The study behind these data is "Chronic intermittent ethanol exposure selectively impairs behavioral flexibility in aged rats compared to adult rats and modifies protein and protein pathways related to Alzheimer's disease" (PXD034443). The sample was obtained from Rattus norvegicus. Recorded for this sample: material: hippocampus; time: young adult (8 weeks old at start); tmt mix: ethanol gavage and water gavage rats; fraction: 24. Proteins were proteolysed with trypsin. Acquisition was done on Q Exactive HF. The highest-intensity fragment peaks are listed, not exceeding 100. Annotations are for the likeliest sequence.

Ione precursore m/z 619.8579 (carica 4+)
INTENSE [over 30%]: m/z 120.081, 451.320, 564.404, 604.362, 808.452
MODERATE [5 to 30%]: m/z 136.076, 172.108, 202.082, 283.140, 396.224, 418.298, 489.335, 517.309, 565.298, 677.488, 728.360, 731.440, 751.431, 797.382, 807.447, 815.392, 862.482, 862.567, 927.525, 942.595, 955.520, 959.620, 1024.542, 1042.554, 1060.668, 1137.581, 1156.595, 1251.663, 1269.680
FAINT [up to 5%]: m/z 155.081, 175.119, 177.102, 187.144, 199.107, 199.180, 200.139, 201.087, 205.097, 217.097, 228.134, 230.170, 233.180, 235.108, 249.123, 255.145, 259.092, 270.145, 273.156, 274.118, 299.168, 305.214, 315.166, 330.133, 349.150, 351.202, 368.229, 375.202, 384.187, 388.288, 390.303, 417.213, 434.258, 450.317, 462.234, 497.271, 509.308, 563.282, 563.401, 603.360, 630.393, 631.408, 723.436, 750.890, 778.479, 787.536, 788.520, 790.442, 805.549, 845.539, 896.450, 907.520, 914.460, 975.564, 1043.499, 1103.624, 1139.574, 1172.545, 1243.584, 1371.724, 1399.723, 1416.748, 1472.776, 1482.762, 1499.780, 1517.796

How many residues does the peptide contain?
Residue count: 17.

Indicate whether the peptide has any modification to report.
Yes. To be listed: a TMTpro tag on the N-terminus and a TMTpro tag on K17.

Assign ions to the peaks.
451.320: y1 +K(tmtpro)
564.404: y2 +L
677.488: y3 +L
805.549: y4 +Q
862.567: y5 +G
959.620: y6 +P
1060.668: y7 +T
418.298: b1 +(tmtpro)-I
489.335: b2 +A
604.362: b3 +D
751.431: b4 +F
808.452: b5 +G
955.520: b6 +F
1042.554: b7 +S
1156.595: b8 +N
1269.680: b9 +L
1416.748: b10 +F
1517.796: b11 +T
787.536: y4-H2O
788.520: y4-NH3
845.539: y5-NH3
942.595: y6-NH3
790.442: b5-H2O
1024.542: b7-H2O
1139.574: b8-NH3
1251.663: b9-H2O
1399.723: b10-NH3
1499.780: b11-H2O
390.303: a1
723.436: a4
927.525: a6
155.081: internal PG
177.102: internal FG-CO
199.107: internal TP
200.139: internal NL-CO
202.082: internal SN
205.097: internal FG
217.097: internal FS-H2O
228.134: internal NL
235.108: internal FS
249.123: internal FT
283.140: internal PGQ
315.166: internal SNL
349.150: internal FSN
375.202: internal NLF
384.187: internal TPGQ
396.224: internal PGQL
462.234: internal FSNL
509.308: internal PGQLL
120.081: F immonium
305.214: cleaved tag

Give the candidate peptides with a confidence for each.
(tmtpro)-IADFGFSNLFTPGQLLK(tmtpro), near certain

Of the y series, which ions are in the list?
y1, y2, y3, y4, y5, y6 and y7.